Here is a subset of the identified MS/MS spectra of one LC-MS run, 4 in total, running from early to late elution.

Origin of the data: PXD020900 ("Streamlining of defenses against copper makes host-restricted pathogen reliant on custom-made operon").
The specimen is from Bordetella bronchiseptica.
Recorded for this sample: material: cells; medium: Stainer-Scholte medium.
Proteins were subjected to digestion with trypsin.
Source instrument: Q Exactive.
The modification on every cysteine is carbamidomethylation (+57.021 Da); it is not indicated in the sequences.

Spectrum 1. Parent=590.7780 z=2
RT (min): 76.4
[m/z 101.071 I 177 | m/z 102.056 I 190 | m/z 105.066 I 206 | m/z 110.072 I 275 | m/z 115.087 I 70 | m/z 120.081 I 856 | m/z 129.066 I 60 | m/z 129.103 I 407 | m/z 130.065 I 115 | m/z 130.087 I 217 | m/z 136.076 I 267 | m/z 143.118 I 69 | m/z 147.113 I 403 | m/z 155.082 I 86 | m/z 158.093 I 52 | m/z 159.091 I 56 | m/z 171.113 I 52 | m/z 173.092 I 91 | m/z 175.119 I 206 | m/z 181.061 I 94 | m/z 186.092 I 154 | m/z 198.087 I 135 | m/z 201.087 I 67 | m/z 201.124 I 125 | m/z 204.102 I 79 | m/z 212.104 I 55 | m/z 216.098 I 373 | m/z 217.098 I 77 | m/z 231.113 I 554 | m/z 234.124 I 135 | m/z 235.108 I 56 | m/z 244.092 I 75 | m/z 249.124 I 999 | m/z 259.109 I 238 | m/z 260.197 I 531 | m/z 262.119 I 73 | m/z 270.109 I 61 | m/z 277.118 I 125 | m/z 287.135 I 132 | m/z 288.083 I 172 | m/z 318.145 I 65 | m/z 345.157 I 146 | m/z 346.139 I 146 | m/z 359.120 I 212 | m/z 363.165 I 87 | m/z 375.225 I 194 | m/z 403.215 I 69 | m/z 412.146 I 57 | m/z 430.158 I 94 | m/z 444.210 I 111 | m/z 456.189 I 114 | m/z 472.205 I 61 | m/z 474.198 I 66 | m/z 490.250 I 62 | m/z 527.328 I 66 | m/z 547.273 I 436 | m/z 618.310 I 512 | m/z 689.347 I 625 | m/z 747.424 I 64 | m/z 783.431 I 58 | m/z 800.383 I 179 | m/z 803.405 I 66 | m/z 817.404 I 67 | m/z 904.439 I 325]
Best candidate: EFSQAAGDDLK
Confidence in the match: 0.99
Precursor error: +0.6 ppm
Fragment ions:
[m/z 101.071 I 177 = Imm-Q | m/z 102.056 I 190 = a1 | m/z 105.066 I 206 = ? | m/z 110.072 I 275 = ? | m/z 115.087 I 70 = ? | m/z 120.081 I 856 = Imm-F | m/z 129.066 I 60 = AG internal | m/z 129.103 I 407 = y1-H2O | m/z 130.065 I 115 = ? | m/z 130.087 I 217 = y1-NH3 | m/z 136.076 I 267 = ? | m/z 143.118 I 69 = ? | m/z 147.113 I 403 = y1 | m/z 155.082 I 86 = ? | m/z 158.093 I 52 = ? | m/z 159.091 I 56 = ? | m/z 171.113 I 52 = ? | m/z 173.092 I 91 = ? | m/z 175.119 I 206 = ? | m/z 181.061 I 94 = ? | m/z 186.092 I 154 = ? | m/z 198.087 I 135 = SQ-H2O internal | m/z 201.087 I 67 = ? | m/z 201.124 I 125 = ? | m/z 204.102 I 79 = ? | m/z 212.104 I 55 = ? | m/z 216.098 I 373 = SQ internal | m/z 217.098 I 77 = FS-H2O internal | m/z 231.113 I 554 = ? | m/z 234.124 I 135 = ? | m/z 235.108 I 56 = FS internal | m/z 244.092 I 75 = AGD internal | m/z 249.124 I 999 = a2 | m/z 259.109 I 238 = b2-H2O | m/z 260.197 I 531 = y2 | m/z 262.119 I 73 = ? | m/z 270.109 I 61 = ? | m/z 277.118 I 125 = b2 | m/z 287.135 I 132 = SQA internal | m/z 288.083 I 172 = GDD internal | m/z 318.145 I 65 = ? | m/z 345.157 I 146 = FSQ-H2O internal | m/z 346.139 I 146 = b3-H2O | m/z 359.120 I 212 = AGDD internal | m/z 363.165 I 87 = FSQ internal | m/z 375.225 I 194 = y3 | m/z 403.215 I 69 = ? | m/z 412.146 I 57 = ? | m/z 430.158 I 94 = ? | m/z 444.210 I 111 = y9-NH3(2+) | m/z 456.189 I 114 = ? | m/z 472.205 I 61 = ? | m/z 474.198 I 66 = b4-H2O | m/z 490.250 I 62 = y4 | m/z 527.328 I 66 = ? | m/z 547.273 I 436 = y5 | m/z 618.310 I 512 = y6 | m/z 689.347 I 625 = y7 | m/z 747.424 I 64 = ? | m/z 783.431 I 58 = ? | m/z 800.383 I 179 = y8-NH3 | m/z 803.405 I 66 = ? | m/z 817.404 I 67 = y8 | m/z 904.439 I 325 = y9]

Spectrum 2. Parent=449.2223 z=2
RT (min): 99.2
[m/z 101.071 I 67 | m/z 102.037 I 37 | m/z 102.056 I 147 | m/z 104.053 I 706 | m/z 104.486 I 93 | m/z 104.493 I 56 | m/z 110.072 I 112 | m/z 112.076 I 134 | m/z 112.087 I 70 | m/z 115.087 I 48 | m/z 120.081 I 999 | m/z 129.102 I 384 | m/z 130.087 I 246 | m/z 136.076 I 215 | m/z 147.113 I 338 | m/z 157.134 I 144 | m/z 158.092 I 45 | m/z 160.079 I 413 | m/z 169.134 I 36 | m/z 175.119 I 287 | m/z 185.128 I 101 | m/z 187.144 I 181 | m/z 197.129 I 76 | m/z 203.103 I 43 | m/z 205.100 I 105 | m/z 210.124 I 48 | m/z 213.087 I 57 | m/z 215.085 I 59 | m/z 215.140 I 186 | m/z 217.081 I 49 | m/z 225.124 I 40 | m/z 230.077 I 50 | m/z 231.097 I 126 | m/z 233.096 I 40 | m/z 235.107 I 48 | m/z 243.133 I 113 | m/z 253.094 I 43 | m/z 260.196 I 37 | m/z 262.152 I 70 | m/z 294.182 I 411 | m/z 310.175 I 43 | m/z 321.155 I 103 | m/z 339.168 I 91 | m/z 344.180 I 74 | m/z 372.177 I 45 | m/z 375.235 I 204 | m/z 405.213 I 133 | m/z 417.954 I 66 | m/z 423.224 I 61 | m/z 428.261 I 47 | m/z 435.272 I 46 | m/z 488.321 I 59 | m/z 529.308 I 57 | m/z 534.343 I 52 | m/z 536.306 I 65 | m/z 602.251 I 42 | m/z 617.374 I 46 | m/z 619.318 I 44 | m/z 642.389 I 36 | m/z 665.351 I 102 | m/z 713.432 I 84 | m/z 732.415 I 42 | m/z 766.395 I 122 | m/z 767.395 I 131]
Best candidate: MTELEFK
Confidence in the match: 0.99
Precursor error: -1.5 ppm
Fragment ions:
[m/z 101.071 I 67 = ? | m/z 102.037 I 37 = ? | m/z 102.056 I 147 = Imm-E | m/z 104.053 I 706 = Imm-M | m/z 104.486 I 93 = ? | m/z 104.493 I 56 = ? | m/z 110.072 I 112 = ? | m/z 112.076 I 134 = ? | m/z 112.087 I 70 = ? | m/z 115.087 I 48 = ? | m/z 120.081 I 999 = Imm-F | m/z 129.102 I 384 = y1-H2O | m/z 130.087 I 246 = y1-NH3 | m/z 136.076 I 215 = ? | m/z 147.113 I 338 = y1 | m/z 157.134 I 144 = ? | m/z 158.092 I 45 = ? | m/z 160.079 I 413 = ? | m/z 169.134 I 36 = ? | m/z 175.119 I 287 = ? | m/z 185.128 I 101 = ? | m/z 187.144 I 181 = ? | m/z 197.129 I 76 = ? | m/z 203.103 I 43 = TE-CO internal | m/z 205.100 I 105 = a2 | m/z 210.124 I 48 = ? | m/z 213.087 I 57 = TE-H2O internal | m/z 215.085 I 59 = b2-H2O | m/z 215.140 I 186 = EL-CO internal | m/z 217.081 I 49 = ? | m/z 225.124 I 40 = EL-H2O internal | m/z 230.077 I 50 = ? | m/z 231.097 I 126 = TE internal | m/z 233.096 I 40 = b2 | m/z 235.107 I 48 = ? | m/z 243.133 I 113 = EL internal | m/z 253.094 I 43 = ? | m/z 260.196 I 37 = ? | m/z 262.152 I 70 = ? | m/z 294.182 I 411 = y2 | m/z 310.175 I 43 = ? | m/z 321.155 I 103 = ? | m/z 339.168 I 91 = ? | m/z 344.180 I 74 = TEL internal | m/z 372.177 I 45 = ELE internal | m/z 375.235 I 204 = ? | m/z 405.213 I 133 = y3-H2O | m/z 417.954 I 66 = ? | m/z 423.224 I 61 = y3 | m/z 428.261 I 47 = ? | m/z 435.272 I 46 = ? | m/z 488.321 I 59 = ? | m/z 529.308 I 57 = ? | m/z 534.343 I 52 = ? | m/z 536.306 I 65 = y4 | m/z 602.251 I 42 = ? | m/z 617.374 I 46 = ? | m/z 619.318 I 44 = ? | m/z 642.389 I 36 = ? | m/z 665.351 I 102 = y5 | m/z 713.432 I 84 = ? | m/z 732.415 I 42 = ? | m/z 766.395 I 122 = y6 | m/z 767.395 I 131 = ?]

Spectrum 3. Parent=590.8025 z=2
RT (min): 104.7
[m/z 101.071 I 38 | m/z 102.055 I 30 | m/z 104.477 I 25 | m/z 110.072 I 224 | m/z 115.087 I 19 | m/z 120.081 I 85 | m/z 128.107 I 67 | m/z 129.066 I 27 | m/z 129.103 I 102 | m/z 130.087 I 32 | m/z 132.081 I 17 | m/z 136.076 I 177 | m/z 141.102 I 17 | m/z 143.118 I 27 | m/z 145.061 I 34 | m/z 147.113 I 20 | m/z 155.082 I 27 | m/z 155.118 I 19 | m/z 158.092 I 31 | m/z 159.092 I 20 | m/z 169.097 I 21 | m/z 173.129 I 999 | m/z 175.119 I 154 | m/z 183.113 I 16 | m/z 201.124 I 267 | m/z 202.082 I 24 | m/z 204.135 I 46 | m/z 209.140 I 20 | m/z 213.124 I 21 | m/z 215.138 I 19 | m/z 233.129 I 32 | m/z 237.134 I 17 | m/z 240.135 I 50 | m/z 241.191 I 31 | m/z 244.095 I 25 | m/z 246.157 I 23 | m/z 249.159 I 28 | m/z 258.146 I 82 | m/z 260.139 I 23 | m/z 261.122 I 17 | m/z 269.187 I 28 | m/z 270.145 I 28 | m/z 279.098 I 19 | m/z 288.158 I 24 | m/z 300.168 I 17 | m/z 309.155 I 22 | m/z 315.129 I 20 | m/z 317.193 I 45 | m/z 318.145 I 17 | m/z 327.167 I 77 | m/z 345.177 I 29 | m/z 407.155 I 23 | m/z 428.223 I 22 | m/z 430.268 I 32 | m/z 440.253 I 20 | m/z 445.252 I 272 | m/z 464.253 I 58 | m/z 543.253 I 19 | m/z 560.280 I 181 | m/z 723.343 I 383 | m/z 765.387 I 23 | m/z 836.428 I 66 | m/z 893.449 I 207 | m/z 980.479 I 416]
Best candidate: SLSGLYDQAAR
Confidence in the match: 0.99
Precursor error: +1.7 ppm
Fragment ions:
[m/z 101.071 I 38 = Imm-Q | m/z 102.055 I 30 = ? | m/z 104.477 I 25 = ? | m/z 110.072 I 224 = ? | m/z 115.087 I 19 = ? | m/z 120.081 I 85 = ? | m/z 128.107 I 67 = ? | m/z 129.066 I 27 = ? | m/z 129.103 I 102 = ? | m/z 130.087 I 32 = ? | m/z 132.081 I 17 = ? | m/z 136.076 I 177 = Imm-Y | m/z 141.102 I 17 = ? | m/z 143.118 I 27 = ? | m/z 145.061 I 34 = SG internal | m/z 147.113 I 20 = ? | m/z 155.082 I 27 = ? | m/z 155.118 I 19 = ? | m/z 158.092 I 31 = y1-NH3 | m/z 159.092 I 20 = ? | m/z 169.097 I 21 = ? | m/z 173.129 I 999 = a2 | m/z 175.119 I 154 = y1 | m/z 183.113 I 16 = b2-H2O | m/z 201.124 I 267 = b2 | m/z 202.082 I 24 = ? | m/z 204.135 I 46 = ? | m/z 209.140 I 20 = ? | m/z 213.124 I 21 = ? | m/z 215.138 I 19 = ? | m/z 233.129 I 32 = ? | m/z 237.134 I 17 = ? | m/z 240.135 I 50 = LSG-H2O internal | m/z 241.191 I 31 = ? | m/z 244.095 I 25 = DQ internal | m/z 246.157 I 23 = y2 | m/z 249.159 I 28 = ? | m/z 258.146 I 82 = LSG internal | m/z 260.139 I 23 = ? | m/z 261.122 I 17 = ? | m/z 269.187 I 28 = ? | m/z 270.145 I 28 = b3-H2O | m/z 279.098 I 19 = YD internal | m/z 288.158 I 24 = b3 | m/z 300.168 I 17 = y3-NH3 | m/z 309.155 I 22 = ? | m/z 315.129 I 20 = DQA internal | m/z 317.193 I 45 = y3 | m/z 318.145 I 17 = ? | m/z 327.167 I 77 = b4-H2O | m/z 345.177 I 29 = b4 | m/z 407.155 I 23 = YDQ internal | m/z 428.223 I 22 = y4-NH3 | m/z 430.268 I 32 = ? | m/z 440.253 I 20 = b5-H2O | m/z 445.252 I 272 = y4 | m/z 464.253 I 58 = ? | m/z 543.253 I 19 = y5-NH3 | m/z 560.280 I 181 = y5 | m/z 723.343 I 383 = y6 | m/z 765.387 I 23 = ? | m/z 836.428 I 66 = y7 | m/z 893.449 I 207 = y8 | m/z 980.479 I 416 = y9]

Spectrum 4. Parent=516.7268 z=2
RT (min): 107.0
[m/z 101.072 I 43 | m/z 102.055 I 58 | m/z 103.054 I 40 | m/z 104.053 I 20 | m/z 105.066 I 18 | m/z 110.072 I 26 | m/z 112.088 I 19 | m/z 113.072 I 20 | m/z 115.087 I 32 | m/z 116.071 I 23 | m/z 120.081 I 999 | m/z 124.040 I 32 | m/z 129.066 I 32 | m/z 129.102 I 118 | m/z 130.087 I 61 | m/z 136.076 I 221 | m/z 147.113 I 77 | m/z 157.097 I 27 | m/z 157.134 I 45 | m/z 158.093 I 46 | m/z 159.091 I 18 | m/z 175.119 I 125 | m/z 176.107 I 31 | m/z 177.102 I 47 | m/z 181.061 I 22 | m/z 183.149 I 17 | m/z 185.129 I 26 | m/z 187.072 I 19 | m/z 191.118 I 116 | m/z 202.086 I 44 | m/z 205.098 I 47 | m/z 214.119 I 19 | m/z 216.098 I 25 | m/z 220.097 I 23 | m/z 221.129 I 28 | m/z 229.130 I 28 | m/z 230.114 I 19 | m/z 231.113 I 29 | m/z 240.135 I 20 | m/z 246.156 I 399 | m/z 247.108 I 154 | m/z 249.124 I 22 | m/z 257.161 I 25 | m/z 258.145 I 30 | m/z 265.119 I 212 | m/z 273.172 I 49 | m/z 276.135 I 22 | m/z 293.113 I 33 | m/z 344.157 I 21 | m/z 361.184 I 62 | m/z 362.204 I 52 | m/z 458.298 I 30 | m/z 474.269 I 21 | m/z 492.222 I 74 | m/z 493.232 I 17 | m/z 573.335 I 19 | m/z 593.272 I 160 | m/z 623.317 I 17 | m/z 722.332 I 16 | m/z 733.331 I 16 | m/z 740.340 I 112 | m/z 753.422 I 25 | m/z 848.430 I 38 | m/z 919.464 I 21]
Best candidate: EYFTMDAR
Confidence in the match: 0.99
Precursor error: +0.8 ppm
Fragment ions:
[m/z 101.072 I 43 = ? | m/z 102.055 I 58 = a1 | m/z 103.054 I 40 = ? | m/z 104.053 I 20 = Imm-M | m/z 105.066 I 18 = ? | m/z 110.072 I 26 = ? | m/z 112.088 I 19 = Imm-R-NH3 | m/z 113.072 I 20 = ? | m/z 115.087 I 32 = ? | m/z 116.071 I 23 = ? | m/z 120.081 I 999 = Imm-F | m/z 124.040 I 32 = ? | m/z 129.066 I 32 = ? | m/z 129.102 I 118 = ? | m/z 130.087 I 61 = ? | m/z 136.076 I 221 = Imm-Y | m/z 147.113 I 77 = ? | m/z 157.097 I 27 = ? | m/z 157.134 I 45 = ? | m/z 158.093 I 46 = y1-NH3 | m/z 159.091 I 18 = ? | m/z 175.119 I 125 = y1 | m/z 176.107 I 31 = ? | m/z 177.102 I 47 = ? | m/z 181.061 I 22 = ? | m/z 183.149 I 17 = ? | m/z 185.129 I 26 = ? | m/z 187.072 I 19 = DA internal | m/z 191.118 I 116 = ? | m/z 202.086 I 44 = ? | m/z 205.098 I 47 = ? | m/z 214.119 I 19 = ? | m/z 216.098 I 25 = ? | m/z 220.097 I 23 = ? | m/z 221.129 I 28 = FT-CO internal | m/z 229.130 I 28 = y2-NH3 | m/z 230.114 I 19 = ? | m/z 231.113 I 29 = FT-H2O internal | m/z 240.135 I 20 = ? | m/z 246.156 I 399 = y2 | m/z 247.108 I 154 = ? | m/z 249.124 I 22 = FT internal | m/z 257.161 I 25 = ? | m/z 258.145 I 30 = ? | m/z 265.119 I 212 = a2 | m/z 273.172 I 49 = ? | m/z 276.135 I 22 = ? | m/z 293.113 I 33 = b2 | m/z 344.157 I 21 = y3-NH3 | m/z 361.184 I 62 = y3 | m/z 362.204 I 52 = ? | m/z 458.298 I 30 = ? | m/z 474.269 I 21 = ? | m/z 492.222 I 74 = y4 | m/z 493.232 I 17 = ? | m/z 573.335 I 19 = ? | m/z 593.272 I 160 = y5 | m/z 623.317 I 17 = ? | m/z 722.332 I 16 = y6-H2O | m/z 733.331 I 16 = ? | m/z 740.340 I 112 = y6 | m/z 753.422 I 25 = ? | m/z 848.430 I 38 = ? | m/z 919.464 I 21 = ?]